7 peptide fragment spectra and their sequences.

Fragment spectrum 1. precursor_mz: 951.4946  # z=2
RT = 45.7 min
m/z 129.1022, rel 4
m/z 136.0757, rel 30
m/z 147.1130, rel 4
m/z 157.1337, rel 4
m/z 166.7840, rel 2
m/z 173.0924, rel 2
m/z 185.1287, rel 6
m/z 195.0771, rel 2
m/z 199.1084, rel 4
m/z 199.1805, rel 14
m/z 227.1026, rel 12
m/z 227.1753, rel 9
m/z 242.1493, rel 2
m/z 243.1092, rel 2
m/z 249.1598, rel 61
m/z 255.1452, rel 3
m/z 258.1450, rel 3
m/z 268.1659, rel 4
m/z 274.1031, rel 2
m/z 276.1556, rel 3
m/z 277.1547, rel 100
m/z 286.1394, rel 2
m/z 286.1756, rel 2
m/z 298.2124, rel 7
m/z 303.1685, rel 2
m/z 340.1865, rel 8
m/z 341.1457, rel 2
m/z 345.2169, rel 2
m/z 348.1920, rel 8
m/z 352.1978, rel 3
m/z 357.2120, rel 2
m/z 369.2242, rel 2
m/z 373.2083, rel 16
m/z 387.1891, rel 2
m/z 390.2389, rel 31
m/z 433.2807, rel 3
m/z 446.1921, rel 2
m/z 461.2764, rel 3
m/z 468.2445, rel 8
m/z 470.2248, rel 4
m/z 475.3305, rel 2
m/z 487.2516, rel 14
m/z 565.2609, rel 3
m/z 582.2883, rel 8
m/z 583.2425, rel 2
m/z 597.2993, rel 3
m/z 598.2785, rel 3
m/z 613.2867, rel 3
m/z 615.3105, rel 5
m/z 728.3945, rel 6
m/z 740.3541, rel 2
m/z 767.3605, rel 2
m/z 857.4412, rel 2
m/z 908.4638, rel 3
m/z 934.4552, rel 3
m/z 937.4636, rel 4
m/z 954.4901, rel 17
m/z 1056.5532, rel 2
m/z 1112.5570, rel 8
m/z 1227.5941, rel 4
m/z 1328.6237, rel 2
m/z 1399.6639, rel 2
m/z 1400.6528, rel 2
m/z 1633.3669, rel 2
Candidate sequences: {"LYLIATN[+0.9840]GTPELQNPEK": "confident"}
Cleavages seen: 14 of 16
Observed mass: 1900.975 Da
Residues whose order the peaks leave open: L1-Y2, G8-T9
Interpreted peaks:
y1-H2O: 129.10
imm(Y): 136.08
y1: 147.11
int(IA-CO): 157.13
int(AT): 173.09
int(IA): 185.13
int(TP): 199.11
int(LI-CO): 199.18
int(PE): 227.10
int(LI): 227.18
int(LQ): 242.15
int(QN): 243.11
a2: 249.16
y2-H2O: 258.15
int(IAT-H2O): 268.17
int(TN[+0.9840]G): 274.10
y2: 276.16
b2: 277.15
int(IAT): 286.18
int(LIA): 298.21
int(PEL): 340.19
int(NPE): 341.15
y3: 373.21
b3: 390.24
int(YLIA): 461.28
int(PELQ): 468.24
y4-NH3: 470.22
y4: 487.25
int(PELQN): 582.29
y5-H2O: 597.30
y5-NH3: 598.28
y5: 615.31
y6: 728.39
y7: 857.44
y8-NH3: 937.46
y8: 954.49
y10: 1112.56
y11: 1227.59
y12: 1328.62
y13: 1399.66

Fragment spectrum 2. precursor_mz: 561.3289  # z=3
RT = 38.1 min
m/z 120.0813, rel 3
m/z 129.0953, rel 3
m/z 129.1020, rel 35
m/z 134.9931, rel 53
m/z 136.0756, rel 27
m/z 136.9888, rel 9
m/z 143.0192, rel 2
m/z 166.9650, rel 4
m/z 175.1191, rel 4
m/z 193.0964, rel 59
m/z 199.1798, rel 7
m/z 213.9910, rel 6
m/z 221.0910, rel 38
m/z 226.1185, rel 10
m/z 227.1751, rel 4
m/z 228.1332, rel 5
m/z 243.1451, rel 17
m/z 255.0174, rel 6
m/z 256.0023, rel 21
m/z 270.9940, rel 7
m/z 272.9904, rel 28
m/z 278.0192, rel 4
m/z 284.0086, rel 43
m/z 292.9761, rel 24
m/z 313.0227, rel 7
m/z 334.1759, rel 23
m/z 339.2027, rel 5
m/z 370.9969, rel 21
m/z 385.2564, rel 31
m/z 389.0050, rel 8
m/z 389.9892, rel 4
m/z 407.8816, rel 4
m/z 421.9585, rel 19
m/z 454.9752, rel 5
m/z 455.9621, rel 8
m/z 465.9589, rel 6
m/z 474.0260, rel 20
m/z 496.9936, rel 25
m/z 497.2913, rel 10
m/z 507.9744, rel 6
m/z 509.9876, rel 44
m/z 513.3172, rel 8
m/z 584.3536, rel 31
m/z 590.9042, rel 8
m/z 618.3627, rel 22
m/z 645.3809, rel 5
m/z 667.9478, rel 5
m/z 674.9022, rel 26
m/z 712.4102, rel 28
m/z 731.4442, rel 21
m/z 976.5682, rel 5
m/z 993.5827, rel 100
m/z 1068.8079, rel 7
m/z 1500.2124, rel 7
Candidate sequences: {"GYILNKPALQAQPLR": "confident"}
Cleavages seen: 9 of 14
Source protein: Histone-lysine N-methyltransferase EHMT1 (EHMT1, Q9H9B1)
Protein positions: 124-138
Observed mass: 1680.965 Da
Residues whose order the peaks leave open: G1-Y2, N5-K6, P7-L9, P13-L14
Interpreted peaks:
imm(Y): 136.08
y1: 175.12
a2: 193.10
int(IL-CO): 199.18
b2: 221.09
int(QP): 226.12
int(IL): 227.18
int(LN): 228.13
int(NK): 243.15
b3: 334.18
int(QPL): 339.20
y3: 385.26
y9^2: 497.29
y4: 513.32
y5: 584.35
y11^2: 618.36
y12^2: 674.90
y6: 712.41
y13^2: 731.44
y9-NH3: 976.57
y9: 993.58

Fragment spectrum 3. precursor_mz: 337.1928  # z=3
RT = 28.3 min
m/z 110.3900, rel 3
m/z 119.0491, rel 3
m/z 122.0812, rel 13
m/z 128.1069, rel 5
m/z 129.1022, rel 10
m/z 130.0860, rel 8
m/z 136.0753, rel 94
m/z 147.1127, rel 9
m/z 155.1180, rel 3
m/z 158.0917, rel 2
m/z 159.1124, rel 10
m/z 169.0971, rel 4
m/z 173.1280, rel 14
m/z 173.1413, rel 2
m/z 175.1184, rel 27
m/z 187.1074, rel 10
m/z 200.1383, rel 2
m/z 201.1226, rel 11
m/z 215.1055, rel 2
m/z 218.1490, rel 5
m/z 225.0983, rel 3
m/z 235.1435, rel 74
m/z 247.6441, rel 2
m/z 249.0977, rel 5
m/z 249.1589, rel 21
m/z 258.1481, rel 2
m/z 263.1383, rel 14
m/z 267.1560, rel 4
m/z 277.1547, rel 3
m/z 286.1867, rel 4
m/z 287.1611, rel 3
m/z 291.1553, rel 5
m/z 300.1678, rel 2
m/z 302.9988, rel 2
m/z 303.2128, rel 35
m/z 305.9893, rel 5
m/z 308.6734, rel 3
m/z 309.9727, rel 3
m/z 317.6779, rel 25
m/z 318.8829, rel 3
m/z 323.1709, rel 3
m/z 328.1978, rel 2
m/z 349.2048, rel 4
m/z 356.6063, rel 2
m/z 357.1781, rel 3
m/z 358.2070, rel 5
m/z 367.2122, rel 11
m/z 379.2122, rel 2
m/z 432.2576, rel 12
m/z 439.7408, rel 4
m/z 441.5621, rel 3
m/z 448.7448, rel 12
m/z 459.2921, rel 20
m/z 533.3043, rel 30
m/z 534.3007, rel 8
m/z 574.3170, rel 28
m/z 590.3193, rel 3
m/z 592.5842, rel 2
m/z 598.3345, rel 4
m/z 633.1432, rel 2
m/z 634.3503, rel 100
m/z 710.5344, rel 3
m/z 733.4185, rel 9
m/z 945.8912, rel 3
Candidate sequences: {"IYVTTEKR": "confident"}
Cleavages seen: 7 of 7
Source protein: Alpha-N-acetylgalactosaminide alpha-2,6-sialyltransferase 3 (ST6GALNAC3, Q8NDV1)
Protein positions: 185-192
Observed mass: 1008.557 Da
Residues whose order the peaks leave open: none
Interpreted peaks:
imm(Y): 136.08
y1-NH3: 158.09
int(VT-CO): 173.13
y1: 175.12
int(VT): 201.12
int(YV-CO): 235.14
a2: 249.16
y4-H2O^2: 258.15
int(YV): 263.14
y4^2: 267.16
b2: 277.15
y2-NH3: 286.19
y2: 303.21
y5-H2O^2: 308.67
y5^2: 317.68
b3-H2O: 358.21
y6^2: 367.21
y3: 432.26
y7-H2O^2: 439.74
y7^2: 448.74
y4: 533.30
y5: 634.35
y6: 733.42

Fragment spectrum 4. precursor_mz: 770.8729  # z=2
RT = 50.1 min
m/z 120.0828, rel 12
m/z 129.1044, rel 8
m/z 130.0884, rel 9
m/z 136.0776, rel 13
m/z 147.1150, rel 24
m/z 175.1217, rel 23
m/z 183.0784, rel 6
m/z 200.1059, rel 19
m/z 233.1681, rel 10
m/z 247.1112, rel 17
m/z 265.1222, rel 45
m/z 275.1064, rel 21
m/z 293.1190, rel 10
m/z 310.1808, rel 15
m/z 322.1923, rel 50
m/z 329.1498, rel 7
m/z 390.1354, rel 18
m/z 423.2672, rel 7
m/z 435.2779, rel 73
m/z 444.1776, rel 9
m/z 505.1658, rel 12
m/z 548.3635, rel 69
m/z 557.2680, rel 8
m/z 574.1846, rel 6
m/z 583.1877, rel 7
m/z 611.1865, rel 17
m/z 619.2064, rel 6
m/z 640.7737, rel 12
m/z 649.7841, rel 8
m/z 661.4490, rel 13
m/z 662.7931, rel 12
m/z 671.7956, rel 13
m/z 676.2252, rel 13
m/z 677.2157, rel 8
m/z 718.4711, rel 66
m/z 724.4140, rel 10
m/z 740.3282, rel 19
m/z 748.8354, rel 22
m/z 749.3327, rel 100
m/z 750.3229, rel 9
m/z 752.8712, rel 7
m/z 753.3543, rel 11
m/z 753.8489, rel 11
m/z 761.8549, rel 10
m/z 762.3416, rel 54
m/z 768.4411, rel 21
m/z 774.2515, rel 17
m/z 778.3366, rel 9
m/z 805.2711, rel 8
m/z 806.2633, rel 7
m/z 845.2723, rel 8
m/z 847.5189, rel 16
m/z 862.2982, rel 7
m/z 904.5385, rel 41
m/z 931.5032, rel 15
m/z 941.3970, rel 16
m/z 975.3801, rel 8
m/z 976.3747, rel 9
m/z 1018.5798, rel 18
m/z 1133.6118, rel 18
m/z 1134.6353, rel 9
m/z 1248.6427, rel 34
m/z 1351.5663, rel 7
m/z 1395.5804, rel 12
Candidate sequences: {"EYDDNGEGIILFR": "confident"}
Cleavages seen: 11 of 12
Source protein: Protein disulfide-isomerase A3 (PDIA3, P30101)
Protein positions: 195-207
Observed mass: 1539.731 Da
Residues whose order the peaks leave open: E1-Y2
Interpreted peaks:
imm(F): 120.08
imm(Y): 136.08
y1: 175.12
a2: 265.12
b2-H2O: 275.11
b2: 293.12
y2: 322.19
b3-H2O: 390.14
y3: 435.28
b4-H2O: 505.17
y4: 548.36
b5-H2O: 619.21
y5: 661.45
b6-H2O: 676.23
b6-NH3: 677.22
y6: 718.47
b7-H2O: 805.27
b7-NH3: 806.26
y7: 847.52
b8-H2O: 862.30
y8: 904.54
b9-H2O: 975.38
b9-NH3: 976.37
y9: 1018.58
y10: 1133.61
y11: 1248.64

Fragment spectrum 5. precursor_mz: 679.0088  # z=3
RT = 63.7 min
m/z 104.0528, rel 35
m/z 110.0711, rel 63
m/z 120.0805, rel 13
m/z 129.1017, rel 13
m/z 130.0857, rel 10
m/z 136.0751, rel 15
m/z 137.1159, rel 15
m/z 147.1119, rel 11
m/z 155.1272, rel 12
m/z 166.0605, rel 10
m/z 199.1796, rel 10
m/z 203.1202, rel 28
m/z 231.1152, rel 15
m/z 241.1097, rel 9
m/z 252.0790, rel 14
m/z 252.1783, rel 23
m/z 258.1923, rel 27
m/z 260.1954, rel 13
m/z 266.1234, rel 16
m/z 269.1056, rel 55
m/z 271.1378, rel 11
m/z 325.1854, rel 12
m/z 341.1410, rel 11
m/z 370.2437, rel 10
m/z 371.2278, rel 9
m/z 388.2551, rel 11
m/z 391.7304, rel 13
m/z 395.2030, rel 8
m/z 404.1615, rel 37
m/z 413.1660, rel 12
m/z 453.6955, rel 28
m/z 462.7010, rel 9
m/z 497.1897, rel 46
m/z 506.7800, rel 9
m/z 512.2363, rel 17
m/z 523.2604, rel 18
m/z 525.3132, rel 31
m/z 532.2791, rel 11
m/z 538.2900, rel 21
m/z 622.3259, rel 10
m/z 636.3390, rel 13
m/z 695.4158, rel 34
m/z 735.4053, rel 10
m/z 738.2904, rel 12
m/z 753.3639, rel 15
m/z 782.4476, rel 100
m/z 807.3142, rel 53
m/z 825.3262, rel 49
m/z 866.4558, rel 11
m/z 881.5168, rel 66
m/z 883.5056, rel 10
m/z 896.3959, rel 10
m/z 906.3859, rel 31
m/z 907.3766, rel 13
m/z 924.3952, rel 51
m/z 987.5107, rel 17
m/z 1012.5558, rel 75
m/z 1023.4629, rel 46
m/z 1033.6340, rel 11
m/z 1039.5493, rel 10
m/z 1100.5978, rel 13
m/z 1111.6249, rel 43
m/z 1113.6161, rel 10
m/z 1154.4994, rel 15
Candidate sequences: {"MHGGNPSGSVVMVSGLHQLK": "confident"}
Cleavages seen: 14 of 19
Source protein: Heterogeneous nuclear ribonucleoprotein L-like (HNRNPLL, Q8WVV9)
Protein positions: 327-346
Observed mass: 2034.005 Da
Residues whose order the peaks leave open: M1-H2, G3-N5, P6-S7, G15-L16
Interpreted peaks:
imm(M): 104.05
imm(H): 110.07
y1-H2O: 129.10
y1-NH3: 130.09
y1: 147.11
int(VM-CO): 203.12
int(VM): 231.12
a2: 241.11
y2: 260.20
int(HQ): 266.12
b2: 269.11
b7^2: 341.14
y3-H2O: 370.24
y3-NH3: 371.23
y3: 388.26
y7^2: 391.73
int(SGLH): 395.20
b9-H2O^2: 404.16
b9^2: 413.17
b10-H2O^2: 453.70
b10^2: 462.70
b5: 497.19
y9^2: 506.78
b11^2: 512.24
y4: 525.31
y6: 695.42
b8: 738.29
y7: 782.45
b9-H2O: 807.31
b9: 825.33
y8: 881.52
a10: 896.40
b10-H2O: 906.39
b10-NH3: 907.38
b10: 924.40
y9: 1012.56
b11: 1023.46
y10: 1111.62
b12: 1154.50

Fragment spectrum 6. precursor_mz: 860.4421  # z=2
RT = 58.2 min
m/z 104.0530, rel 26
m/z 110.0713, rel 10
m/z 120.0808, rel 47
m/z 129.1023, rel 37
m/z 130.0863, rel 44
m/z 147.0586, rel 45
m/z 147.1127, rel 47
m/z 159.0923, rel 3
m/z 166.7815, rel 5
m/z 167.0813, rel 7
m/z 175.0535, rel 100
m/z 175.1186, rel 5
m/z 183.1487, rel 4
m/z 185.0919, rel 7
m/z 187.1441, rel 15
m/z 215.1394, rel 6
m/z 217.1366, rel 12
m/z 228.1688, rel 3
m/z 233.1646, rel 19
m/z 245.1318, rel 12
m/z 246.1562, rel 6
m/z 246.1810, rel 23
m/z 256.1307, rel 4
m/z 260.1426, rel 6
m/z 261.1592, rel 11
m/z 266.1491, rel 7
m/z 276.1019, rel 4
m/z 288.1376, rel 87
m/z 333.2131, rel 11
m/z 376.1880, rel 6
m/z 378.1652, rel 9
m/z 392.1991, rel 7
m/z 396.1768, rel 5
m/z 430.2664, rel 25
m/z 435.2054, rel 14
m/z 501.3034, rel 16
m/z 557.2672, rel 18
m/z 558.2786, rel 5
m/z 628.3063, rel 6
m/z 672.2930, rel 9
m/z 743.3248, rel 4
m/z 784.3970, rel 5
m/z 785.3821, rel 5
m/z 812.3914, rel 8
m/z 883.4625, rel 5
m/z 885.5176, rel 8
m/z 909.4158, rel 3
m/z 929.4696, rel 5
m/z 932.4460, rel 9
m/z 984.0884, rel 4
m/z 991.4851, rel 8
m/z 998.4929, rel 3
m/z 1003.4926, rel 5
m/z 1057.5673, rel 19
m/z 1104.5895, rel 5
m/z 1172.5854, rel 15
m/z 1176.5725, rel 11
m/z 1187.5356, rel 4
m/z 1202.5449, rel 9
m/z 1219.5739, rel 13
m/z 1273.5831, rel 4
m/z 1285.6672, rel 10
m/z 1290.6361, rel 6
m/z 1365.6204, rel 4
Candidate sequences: {"[+43.0058]-MLFIDGDRIDAPSVK": "confident"}
Cleavages seen: 11 of 14
Source protein: Xaa-Pro aminopeptidase 1 (XPNPEP1, Q9NQW7)
Protein positions: 234-248
Observed mass: 1718.870 Da
Residues whose order the peaks leave open: G6-D7, R8-D10
Interpreted peaks:
imm(M): 104.05
imm(F): 120.08
y1-H2O: 129.10
y1-NH3: 130.09
a1: 147.06
y1: 147.11
int(PS-H2O): 167.08
b1: 175.05
int(PS): 185.09
y2-H2O: 228.17
int(LF-CO): 233.16
y2: 246.18
int(APS): 256.13
a2: 260.14
int(LF): 261.16
b2: 288.14
y3: 333.21
int(FID): 376.19
y4: 430.27
b3: 435.21
y5: 501.30
y8: 885.52
y10: 1057.57
y11: 1172.59
b10-NH3: 1202.54
b10: 1219.57
b11-NH3: 1273.58
y12: 1285.67

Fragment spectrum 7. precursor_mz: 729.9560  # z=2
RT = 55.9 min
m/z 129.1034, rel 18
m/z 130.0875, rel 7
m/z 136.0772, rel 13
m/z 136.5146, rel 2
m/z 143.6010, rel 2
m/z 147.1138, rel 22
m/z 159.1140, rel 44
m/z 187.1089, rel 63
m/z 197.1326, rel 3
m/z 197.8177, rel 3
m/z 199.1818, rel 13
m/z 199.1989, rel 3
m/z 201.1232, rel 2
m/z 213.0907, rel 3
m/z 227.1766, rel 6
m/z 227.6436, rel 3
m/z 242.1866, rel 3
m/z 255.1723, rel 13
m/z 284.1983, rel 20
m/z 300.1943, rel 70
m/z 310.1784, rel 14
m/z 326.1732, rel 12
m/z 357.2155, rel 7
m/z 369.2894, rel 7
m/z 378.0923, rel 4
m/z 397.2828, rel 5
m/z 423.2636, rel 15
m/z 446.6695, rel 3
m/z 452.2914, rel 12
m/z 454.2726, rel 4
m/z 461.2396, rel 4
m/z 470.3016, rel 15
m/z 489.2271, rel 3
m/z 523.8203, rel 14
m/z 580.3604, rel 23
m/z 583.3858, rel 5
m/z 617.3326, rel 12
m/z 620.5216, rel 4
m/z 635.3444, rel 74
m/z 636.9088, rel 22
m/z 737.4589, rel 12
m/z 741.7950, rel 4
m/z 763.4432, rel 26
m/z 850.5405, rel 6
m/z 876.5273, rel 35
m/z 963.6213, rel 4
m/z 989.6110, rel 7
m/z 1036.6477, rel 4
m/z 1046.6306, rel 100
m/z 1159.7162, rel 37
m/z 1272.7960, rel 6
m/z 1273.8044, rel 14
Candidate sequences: {"SVILGLLKPDLYK": "confident"}
Cleavages seen: 10 of 12
Source protein: TELO2-interacting protein 2 (TTI2, Q6NXR4)
Protein positions: 204-216
Observed mass: 1457.897 Da
Residues whose order the peaks leave open: S1-V2, P9-D10
Interpreted peaks:
y1-H2O: 129.10
y1-NH3: 130.09
imm(Y): 136.08
y1: 147.11
a2: 159.11
b2: 187.11
int(IL-CO): 199.18
int(PD): 213.09
int(IL): 227.18
int(LK): 242.19
int(ILG): 284.20
b3: 300.19
y2: 310.18
int(PDL): 326.17
int(ILGL): 397.28
y3: 423.26
b5-H2O: 452.29
int(LKPD): 454.27
b5: 470.30
y9^2: 523.82
y10^2: 580.36
b6: 583.39
y5-H2O: 617.33
y5: 635.34
y11^2: 636.91
y6: 763.44
y7: 876.53
y8: 989.61
b10: 1036.65
y9: 1046.63
y10: 1159.72
y11: 1272.80

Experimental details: The sample was obtained from Homo sapiens. The peptide ions were fragmented by HCD.